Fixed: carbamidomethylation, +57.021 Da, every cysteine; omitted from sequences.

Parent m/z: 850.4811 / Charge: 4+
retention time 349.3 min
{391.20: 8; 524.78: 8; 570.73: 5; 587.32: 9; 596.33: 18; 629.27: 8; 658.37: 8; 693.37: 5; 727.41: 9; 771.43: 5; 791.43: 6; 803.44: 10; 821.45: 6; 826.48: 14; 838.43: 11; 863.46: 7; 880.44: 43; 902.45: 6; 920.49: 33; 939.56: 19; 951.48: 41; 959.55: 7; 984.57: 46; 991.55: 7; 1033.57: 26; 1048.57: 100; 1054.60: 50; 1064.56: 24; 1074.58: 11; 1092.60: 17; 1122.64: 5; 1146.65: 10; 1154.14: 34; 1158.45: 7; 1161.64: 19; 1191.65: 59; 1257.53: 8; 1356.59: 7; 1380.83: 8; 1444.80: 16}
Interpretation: TPHALLTSLGTPPAELANAVGLLLPVQHPVPM[+15.9949]K - 60%
Neutral mass: 3397.895 Da
Peak assignments:
* 391.20 = y3
* 524.78 = y9 2+
* 587.32 = y5
* 658.37 = internal-PVQHPV
* 791.43 = b16-H2O 2+
* 803.44 = y23 3+
* 821.45 = b8
* 991.55 = b10
* 1048.57 = y9
* 1074.58 = b11-H2O
* 1092.60 = b11
* 1154.14 = y22 2+
* 1161.64 = y10
* 1380.83 = y13-CH4SO

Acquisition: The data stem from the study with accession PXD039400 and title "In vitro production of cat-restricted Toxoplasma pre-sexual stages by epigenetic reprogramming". Species in the dataset: Homo sapiens and Toxoplasma gondii RH. Conditions of this sample: strain: RH AP2XII-1 mAID / AP2XI-2 mAID; material: infected human foreskin fibroblast cells; genotype: AP2XII-1 and AP2XI-2 conditional double knockdown (auxin-inducible degron); treatment: indole-3-acetic acid (AP2 depletion); time: 48 h; medium: DMEM with 10% fetal bovine serum. Digestion protease: trypsin. Instrument | Q Exactive HF.